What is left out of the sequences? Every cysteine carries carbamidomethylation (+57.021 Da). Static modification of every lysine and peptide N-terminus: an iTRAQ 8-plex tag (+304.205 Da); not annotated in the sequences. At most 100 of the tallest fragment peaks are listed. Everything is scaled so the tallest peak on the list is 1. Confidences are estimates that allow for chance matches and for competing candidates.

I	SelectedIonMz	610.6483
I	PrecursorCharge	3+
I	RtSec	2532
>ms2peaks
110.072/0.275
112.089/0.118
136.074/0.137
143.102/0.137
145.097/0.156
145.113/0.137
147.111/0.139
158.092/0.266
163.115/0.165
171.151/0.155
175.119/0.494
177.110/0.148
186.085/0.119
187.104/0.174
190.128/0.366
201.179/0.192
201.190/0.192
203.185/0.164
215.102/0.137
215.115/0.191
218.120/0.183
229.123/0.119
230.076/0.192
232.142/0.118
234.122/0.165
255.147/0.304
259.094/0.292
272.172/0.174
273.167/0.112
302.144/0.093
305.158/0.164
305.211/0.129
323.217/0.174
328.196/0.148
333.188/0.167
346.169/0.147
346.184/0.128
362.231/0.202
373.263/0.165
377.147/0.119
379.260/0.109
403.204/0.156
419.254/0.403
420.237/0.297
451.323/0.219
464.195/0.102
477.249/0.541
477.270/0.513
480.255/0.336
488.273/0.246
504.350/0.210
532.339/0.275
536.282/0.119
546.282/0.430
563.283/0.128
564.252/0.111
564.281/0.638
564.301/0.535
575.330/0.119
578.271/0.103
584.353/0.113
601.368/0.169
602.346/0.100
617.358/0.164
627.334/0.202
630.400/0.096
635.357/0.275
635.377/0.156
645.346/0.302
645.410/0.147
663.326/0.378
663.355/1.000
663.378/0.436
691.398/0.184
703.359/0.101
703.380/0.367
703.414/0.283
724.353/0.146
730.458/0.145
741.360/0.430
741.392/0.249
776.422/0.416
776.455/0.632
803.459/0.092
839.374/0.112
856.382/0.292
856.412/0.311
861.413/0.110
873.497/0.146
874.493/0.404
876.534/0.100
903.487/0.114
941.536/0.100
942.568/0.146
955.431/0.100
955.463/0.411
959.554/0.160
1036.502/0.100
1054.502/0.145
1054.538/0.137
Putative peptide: GDSVIVVDNFFTGR
Chance of being right: 0.99
Formula: C75[13C]7H128N21[15N]O25
Mass error: -21.6 ppm
Explained intensity: 33%
Cleavages seen: 13 of 13
Assignments:
ion	m/z
y1	175.119
y2	232.142
y3	333.188
y4	480.255
y5	627.334
y6	741.360
y7	856.382
y8	955.463
y9	1054.538
b1	362.231
b2	477.270
b3	564.301
b4	663.355
b5	776.455
y1-NH3	158.092
y2-NH3	215.115
y5-H2O^2	305.158
y6-NH3	724.353
y7-NH3	839.374
y9-H2O	1036.502
b3-H2O	546.282
b4-H2O	645.346
int(DNF)	377.147
whole tag	305.211

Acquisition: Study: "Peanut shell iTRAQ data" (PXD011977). Origin (species): Arachis hypogaea. Conditions of this sample: run type: fraction series; material: shell; extract: high-pH reversed-phase peptide fraction; itraq channels: mixed treatment conditions. Proteins were subjected to digestion with trypsin. Data were collected on TripleTOF 5600.